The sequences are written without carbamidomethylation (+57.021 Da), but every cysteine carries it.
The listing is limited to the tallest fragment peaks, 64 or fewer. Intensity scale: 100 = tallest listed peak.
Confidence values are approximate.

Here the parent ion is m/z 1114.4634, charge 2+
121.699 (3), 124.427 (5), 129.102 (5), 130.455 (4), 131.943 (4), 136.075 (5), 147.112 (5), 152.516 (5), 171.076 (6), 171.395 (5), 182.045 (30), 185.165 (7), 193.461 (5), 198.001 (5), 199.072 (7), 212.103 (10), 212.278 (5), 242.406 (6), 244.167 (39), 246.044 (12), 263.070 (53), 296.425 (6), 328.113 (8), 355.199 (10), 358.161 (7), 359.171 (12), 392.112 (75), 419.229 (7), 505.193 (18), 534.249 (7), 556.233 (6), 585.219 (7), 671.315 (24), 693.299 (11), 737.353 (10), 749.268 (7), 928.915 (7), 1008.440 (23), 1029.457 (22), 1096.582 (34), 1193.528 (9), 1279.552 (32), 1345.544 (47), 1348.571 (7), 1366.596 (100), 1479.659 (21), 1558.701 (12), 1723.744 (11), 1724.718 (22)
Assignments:
147.11: y1
244.17: y2
737.35: y6
1029.46: y8
1279.55: y10
1366.60: y11
1479.66: y12
1723.74: y14
263.07: b2
392.11: b3
505.19: b4
749.27: b6
129.10: y1-H2O
355.20: y3-H2O
1348.57: y11-H2O
199.07: b2-CH4SO
328.11: b3-CH4SO
358.16: ELD internal
136.08: immonium Y
Top candidate: DM(ox)ELDELSSYYENSYEPK
Confidence in the match: confident, 99%
Modifications: oxidation on M2; Molecular formula: C96H138N20O39S; Calculated monoisotopic mass: 2226.9151 Da; Precursor mass error: -1.3 ppm; Matched intensity: 56%; Bonds covered: 10 of 17; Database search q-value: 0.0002; Observed mass: 2226.912 Da; Order not fixed by the main ion series: D1-M2, D5-E6, S9-Y10, Y11-E12, N13-E16

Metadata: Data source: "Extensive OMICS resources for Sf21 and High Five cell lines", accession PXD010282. Organisms in this study: Spodoptera frugiperda and Trichoplusia ni. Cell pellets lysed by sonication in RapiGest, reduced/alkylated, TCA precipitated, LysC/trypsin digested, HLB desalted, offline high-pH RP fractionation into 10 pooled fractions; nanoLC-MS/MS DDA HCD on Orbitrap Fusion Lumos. Sample details: strain: High Five; material: cells; extract: tryptic peptides, high pH reversed-phase prefractionated; method: MaxQuant Andromeda peak list, HCD FTMS. Proteolysis was carried out with trypsin. The peak lists were processed by MaxQuant, which moves fragments of known charge to their 1+ m/z.